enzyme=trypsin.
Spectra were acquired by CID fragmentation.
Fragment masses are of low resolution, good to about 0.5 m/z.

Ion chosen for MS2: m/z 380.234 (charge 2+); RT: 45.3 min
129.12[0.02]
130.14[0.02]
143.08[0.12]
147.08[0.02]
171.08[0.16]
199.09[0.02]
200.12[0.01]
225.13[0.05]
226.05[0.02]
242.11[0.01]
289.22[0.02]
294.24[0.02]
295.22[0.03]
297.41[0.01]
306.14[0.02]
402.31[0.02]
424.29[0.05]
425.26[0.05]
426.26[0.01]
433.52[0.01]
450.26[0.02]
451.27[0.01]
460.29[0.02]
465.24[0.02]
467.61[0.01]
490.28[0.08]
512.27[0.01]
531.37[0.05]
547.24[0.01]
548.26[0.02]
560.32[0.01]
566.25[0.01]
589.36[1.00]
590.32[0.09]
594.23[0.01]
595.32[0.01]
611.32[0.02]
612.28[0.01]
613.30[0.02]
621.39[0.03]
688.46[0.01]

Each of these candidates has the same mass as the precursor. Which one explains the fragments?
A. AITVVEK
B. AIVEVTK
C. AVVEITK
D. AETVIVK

Answer: C
b and y ions matched: 3 for A, 4 for B, 8 for C and 3 for D.

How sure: near certain, 99%
Marked peaks: a2 (143.08), b2 (171.08), y5^2 (295.22), y4 (490.28), y5 (589.36), y5+i (590.32)